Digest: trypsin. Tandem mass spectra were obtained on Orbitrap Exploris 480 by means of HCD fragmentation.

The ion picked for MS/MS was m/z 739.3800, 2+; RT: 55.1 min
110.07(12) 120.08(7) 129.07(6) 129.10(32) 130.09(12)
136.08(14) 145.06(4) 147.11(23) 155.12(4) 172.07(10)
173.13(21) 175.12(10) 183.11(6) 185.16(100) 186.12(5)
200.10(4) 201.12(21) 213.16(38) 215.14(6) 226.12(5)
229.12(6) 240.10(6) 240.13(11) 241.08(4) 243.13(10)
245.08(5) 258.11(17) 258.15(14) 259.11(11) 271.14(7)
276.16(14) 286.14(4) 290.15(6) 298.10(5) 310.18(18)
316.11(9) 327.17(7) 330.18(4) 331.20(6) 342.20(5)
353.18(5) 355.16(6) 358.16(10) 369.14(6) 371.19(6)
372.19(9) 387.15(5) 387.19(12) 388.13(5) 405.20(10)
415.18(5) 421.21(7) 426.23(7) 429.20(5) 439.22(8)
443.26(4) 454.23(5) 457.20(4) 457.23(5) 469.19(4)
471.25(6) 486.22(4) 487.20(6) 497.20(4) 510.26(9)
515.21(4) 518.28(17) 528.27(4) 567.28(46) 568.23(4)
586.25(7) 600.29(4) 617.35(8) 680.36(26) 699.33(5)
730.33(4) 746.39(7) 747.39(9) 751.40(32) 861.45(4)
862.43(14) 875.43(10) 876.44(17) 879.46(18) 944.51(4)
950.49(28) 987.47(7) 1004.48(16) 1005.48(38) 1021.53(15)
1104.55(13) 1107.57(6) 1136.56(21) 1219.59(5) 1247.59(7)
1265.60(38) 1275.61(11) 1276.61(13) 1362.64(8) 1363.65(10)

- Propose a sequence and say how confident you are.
  #1 VIEDAAQAIGAEYK: 99%

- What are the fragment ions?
  129.07,internal-GA
129.10,y1-H2O
130.09,y1-NH3
136.08,imm Y
147.11,y1
185.16,a2
200.10,internal-AQ
213.16,b2
215.14,internal-IE-CO
243.13,internal-IE
245.08,internal-ED
258.11,internal-DAA
271.14,internal-AAQ
298.10,internal-EDA-H2O
310.18,y2
316.11,internal-EDA
342.20,b3
358.16,internal-IED
371.19,internal-IGAE
387.15,internal-EDAA
421.21,y3-H2O
429.20,internal-IEDA
439.22,y3
457.23,b4
510.26,y4
528.27,b5
567.28,y5
680.36,y6
751.40,y7
861.45,y8-H2O
862.43,y8-NH3
879.46,y8
950.49,y9
1021.53,y10
1136.56,y11
1247.59,y12-H2O
1265.60,y12
Likely also present: LSGNVEEEVLEEK, 2+, precursor 737.87. Ions: b2 201.12, b3 258.15, y2 276.16, b4 372.19, y3 405.20, b5 471.25, y4 518.28, y5 617.35, y6 746.39, y7 875.43, y8 1004.48